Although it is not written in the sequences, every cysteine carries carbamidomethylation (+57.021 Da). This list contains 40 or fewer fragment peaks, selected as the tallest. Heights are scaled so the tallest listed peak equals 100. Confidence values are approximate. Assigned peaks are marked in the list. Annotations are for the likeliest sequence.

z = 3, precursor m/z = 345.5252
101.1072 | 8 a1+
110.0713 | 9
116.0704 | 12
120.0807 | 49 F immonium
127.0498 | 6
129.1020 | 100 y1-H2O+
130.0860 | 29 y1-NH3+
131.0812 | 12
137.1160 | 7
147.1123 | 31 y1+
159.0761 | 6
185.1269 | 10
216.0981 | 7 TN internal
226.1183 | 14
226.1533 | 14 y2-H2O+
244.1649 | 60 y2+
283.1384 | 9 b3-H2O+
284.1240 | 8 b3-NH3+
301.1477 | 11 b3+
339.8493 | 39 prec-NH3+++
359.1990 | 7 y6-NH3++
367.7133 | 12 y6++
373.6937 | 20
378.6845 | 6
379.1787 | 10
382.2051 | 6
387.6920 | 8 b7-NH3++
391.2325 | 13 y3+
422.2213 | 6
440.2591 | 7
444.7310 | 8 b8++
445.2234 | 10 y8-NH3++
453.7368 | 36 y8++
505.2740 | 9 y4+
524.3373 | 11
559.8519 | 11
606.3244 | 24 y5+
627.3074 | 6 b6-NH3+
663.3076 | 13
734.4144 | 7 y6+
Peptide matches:
#1 KGDKTNFPK	secure
Chemical formula: C46H75N13O14; Calculated mass: 1033.5556 Da; Mass error: -1.8 ppm; Explained intensity: 75%; Bonds covered: 7 of 8; Order not fixed by the main ion series: G2-D3

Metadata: The sample is from Homo sapiens. Sample conditions: extract: whole proteome; method: triplex SILAC (light/medium/heavy), basic reversed-phase fractionation, Q Exactive; silac mix: light lenalidomide 1 uM, medium lenalidomide 10 uM, heavy DMSO; fraction: 10. Proteolysis was carried out with trypsin. The experiment used HCD for fragmentation.